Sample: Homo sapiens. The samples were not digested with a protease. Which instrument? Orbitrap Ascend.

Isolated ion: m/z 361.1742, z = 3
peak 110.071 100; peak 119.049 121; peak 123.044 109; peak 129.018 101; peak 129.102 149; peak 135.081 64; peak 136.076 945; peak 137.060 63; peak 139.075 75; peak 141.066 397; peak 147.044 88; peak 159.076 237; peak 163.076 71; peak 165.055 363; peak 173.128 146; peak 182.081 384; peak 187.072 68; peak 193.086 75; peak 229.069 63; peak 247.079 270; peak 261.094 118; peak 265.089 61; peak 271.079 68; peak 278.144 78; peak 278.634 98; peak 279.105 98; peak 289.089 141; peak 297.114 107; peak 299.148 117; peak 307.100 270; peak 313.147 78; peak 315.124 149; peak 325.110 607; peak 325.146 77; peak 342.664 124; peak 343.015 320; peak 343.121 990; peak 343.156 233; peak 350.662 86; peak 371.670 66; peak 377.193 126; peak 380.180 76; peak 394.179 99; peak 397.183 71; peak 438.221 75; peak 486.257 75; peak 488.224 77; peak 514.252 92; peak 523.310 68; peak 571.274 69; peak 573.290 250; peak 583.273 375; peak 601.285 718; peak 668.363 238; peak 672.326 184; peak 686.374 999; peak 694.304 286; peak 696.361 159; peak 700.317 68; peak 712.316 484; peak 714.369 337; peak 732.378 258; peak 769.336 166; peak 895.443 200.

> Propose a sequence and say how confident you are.
GEYGRHSLY
P(correct): 99%

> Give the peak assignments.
{"182.081": "y1", "732.378": "y6", "895.443": "y7", "187.072": "b2", "700.317": "b6", "350.662": "b6^2", "394.179": "b7^2", "714.369": "y6-18", "769.336": "b7-18", "159.076": "a2", "672.326": "a6", "377.193": "int. YGR", "438.221": "int. GRHS", "514.252": "int. YGRH", "110.071": "Imm-H", "136.076": "Imm-Y"}

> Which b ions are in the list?
b2, b6 and b7.

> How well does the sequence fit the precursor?
Calculated m/z 361.1736 implies an error of +1.8 ppm.

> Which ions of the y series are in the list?
y1, y6 and y7.